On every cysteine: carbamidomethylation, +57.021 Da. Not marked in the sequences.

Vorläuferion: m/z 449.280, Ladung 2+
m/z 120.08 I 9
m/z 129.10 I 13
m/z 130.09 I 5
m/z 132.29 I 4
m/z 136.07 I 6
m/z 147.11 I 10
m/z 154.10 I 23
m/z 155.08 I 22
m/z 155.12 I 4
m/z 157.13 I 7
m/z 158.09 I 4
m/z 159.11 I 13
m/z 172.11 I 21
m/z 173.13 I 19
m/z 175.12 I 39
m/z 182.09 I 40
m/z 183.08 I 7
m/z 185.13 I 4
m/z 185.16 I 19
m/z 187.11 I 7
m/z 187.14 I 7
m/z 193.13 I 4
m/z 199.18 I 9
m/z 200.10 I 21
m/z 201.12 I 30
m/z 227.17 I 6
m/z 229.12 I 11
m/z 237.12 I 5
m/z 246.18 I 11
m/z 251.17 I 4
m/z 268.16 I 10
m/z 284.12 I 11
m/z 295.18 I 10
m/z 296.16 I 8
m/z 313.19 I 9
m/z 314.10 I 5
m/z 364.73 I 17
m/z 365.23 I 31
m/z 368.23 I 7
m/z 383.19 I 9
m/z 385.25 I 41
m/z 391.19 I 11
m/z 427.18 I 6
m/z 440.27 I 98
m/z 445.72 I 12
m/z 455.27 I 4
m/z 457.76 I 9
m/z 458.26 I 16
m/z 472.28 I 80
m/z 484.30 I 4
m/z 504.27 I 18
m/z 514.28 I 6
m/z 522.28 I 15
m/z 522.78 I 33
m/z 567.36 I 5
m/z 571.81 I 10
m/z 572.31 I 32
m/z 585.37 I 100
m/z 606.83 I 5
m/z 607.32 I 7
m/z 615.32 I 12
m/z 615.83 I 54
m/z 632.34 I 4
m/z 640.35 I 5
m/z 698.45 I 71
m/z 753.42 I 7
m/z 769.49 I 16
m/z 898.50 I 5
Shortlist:
1. QAILSPLR (confidence 99%)
Modified residues: none | Elemental formula: C40H72N12O11 | Cleavages seen: 6 of 7 | Neutral mass: 896.545 Da | Order not fixed by the main ion series: P6-L7
Peak labels: int AI-CO at 157.13, y_1-NH3 at 158.09, a_2 at 172.11, int LS-CO at 173.13, y_1 at 175.12, b_2-H2O at 182.09, b_2-NH3 at 183.08, int AI at 185.13, int IL-CO at 199.18, b_2 at 200.10, int LS at 201.12, int IL at 227.17, b_3-H2O at 295.18, b_3-NH3 at 296.16, b_3 at 313.19, y_3-NH3 at 368.23, y_3 at 385.25, parent-H2O^2+ at 440.27, y_4 at 472.28, y_5-H2O at 567.36, y_5 at 585.37, y_6 at 698.45, y_7 at 769.49

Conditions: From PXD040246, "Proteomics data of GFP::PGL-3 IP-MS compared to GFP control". Source species: Caenorhabditis elegans. Embryo extracts incubated with GFP-Trap beads, washed, boiled in SDS buffer, SDS-PAGE and in-gel digestion; nanoLC (C18, 73-min gradient) on Orbitrap Exploris 480 with FAIMS Pro (CV -45/-65), DDA, label-free quantification. Conditions of this sample: material: embryos; treatment: heat stress (26 °C); extract: GFP-Trap immunoprecipitation. Enzyme used for proteolysis: trypsin. Peptides were fragmented with HCD and the spectra were recorded on Orbitrap Exploris 480.